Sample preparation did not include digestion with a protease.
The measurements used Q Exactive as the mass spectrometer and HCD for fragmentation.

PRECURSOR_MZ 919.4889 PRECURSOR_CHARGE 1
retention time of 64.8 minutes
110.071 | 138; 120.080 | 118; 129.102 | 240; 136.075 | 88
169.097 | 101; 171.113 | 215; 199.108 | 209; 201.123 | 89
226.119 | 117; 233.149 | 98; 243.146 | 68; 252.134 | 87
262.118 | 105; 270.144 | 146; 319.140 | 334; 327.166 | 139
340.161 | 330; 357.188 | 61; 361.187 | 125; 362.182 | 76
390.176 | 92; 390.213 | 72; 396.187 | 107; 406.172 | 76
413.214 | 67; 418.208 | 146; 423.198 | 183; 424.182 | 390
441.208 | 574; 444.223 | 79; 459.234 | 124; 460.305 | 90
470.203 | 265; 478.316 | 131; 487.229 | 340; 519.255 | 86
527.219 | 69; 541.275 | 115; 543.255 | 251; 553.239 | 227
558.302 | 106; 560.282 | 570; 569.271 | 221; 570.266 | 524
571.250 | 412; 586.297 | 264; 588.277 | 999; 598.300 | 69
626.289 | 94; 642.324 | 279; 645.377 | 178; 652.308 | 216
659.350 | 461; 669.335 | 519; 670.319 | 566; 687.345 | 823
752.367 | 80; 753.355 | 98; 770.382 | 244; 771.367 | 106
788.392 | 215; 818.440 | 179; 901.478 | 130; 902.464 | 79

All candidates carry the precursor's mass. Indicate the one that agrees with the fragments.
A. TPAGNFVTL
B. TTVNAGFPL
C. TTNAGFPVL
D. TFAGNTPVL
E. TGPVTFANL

Answer: A, TPAGNFVTL.

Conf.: secure, 99%
Explained peaks: 233.149 -> y2; 818.440 -> y8; 199.108 -> b2; 270.144 -> b3; 327.166 -> b4; 441.208 -> b5; 588.277 -> b6; 687.345 -> b7; 788.392 -> b8; 423.198 -> b5-18; 424.182 -> b5-17; 570.266 -> b6-18; 571.250 -> b6-17; 669.335 -> b7-18; 670.319 -> b7-17; 770.382 -> b8-18; 771.367 -> b8-17; 171.113 -> a2; 413.214 -> a5; 560.282 -> a6; 659.350 -> a7; 901.478 -> p-18; 902.464 -> p-17; 169.097 -> internal-PA; 201.123 -> internal-VT; 226.119 -> internal-PAG; 262.118 -> internal-NF; 319.140 -> internal-GNF; 340.161 -> internal-PAGN; 361.187 -> internal-NFV; 390.176 -> internal-AGNF; 418.208 -> internal-GNFV; 487.229 -> internal-PAGNF; 586.297 -> internal-PAGNFV; 120.080 -> F immonium